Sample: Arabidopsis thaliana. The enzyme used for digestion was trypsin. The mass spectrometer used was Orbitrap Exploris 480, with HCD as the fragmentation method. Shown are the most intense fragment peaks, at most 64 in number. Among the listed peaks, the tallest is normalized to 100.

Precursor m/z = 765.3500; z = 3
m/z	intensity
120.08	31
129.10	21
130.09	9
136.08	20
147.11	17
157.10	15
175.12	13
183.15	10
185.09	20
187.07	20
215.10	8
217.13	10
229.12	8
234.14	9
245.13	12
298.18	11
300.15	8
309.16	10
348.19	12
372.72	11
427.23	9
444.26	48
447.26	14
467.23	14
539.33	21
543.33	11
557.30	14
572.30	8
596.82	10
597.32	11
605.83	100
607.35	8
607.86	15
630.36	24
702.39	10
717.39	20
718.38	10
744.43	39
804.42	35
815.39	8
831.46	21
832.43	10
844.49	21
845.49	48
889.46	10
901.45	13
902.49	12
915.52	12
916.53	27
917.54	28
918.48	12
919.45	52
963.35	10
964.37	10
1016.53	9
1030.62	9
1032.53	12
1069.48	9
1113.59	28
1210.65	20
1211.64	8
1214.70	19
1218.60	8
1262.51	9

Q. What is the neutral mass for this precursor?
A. The value is 2293.028 Da, the product of (m/z − 1.00728) and 3.

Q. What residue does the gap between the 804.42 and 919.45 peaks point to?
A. A difference of 115.03 is observed; it matches aspartate (D), residue mass 115.03.

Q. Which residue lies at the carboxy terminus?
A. Residue: arginine (R).

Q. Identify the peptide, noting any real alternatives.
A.
* DM(ox)M(ox)DKYFIGEIDSSSVPATR: 99%

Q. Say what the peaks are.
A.
919.45  y9
444.26  y4
804.42  y8
120.08  imm F
630.36  y6
136.08  imm Y
717.39  y7
175.12  y1
1032.53  y10
543.33  y5
963.35  b7
427.23  y4-NH3
1262.51  b10
300.15  int IGE
1218.60  y12

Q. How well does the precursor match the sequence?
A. The m/z calculates to 765.3487, so the error is +1.7 ppm.

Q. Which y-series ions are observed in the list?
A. y1, y4, y5, y6, y7, y8, y9, y10 and y12.

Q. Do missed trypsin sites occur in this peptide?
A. Cleavage did not occur after K5; the total is 1.

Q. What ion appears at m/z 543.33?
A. The peak at m/z 543.33 is assigned to y5, which represents the last 5 residues (VPATR), charge 1+.